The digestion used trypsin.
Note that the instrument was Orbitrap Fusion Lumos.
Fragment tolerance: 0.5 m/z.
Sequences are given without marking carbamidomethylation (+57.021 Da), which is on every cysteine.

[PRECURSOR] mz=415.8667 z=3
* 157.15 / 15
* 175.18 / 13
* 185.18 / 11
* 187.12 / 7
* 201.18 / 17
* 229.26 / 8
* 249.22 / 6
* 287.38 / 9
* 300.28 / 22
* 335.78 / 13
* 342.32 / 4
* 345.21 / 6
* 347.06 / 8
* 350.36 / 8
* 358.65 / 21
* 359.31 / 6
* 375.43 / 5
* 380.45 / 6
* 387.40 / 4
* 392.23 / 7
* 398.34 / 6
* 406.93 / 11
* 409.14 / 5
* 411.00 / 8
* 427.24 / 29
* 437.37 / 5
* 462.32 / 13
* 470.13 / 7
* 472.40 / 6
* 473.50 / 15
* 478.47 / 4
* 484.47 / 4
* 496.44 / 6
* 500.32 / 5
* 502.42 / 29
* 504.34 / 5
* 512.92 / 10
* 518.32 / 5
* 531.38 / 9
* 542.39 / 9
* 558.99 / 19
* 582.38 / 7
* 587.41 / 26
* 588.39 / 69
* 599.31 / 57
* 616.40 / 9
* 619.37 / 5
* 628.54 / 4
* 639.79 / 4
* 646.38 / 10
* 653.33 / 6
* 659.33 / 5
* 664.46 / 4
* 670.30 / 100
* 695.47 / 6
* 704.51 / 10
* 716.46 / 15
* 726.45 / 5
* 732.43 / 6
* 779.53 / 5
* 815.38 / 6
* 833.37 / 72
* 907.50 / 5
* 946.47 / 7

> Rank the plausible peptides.
LADLYAGDHDR
Probability correct: 0.99

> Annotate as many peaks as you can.
157.15: a(2) or y(1)-H2O; 175.18: y(1); 185.18: b(2); 300.28: b(3) or y(5)^2+; 335.78: y(6)^2+; 427.24: y(3); 531.38: y(9)^2+; 542.39: y(4); 599.31: y(5); 653.33: y(6)-NH3; 670.30: y(6); 704.51: b(7); 815.38: y(7)-H2O; 833.37: y(7); 946.47: y(8)

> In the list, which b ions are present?
b2 and b7.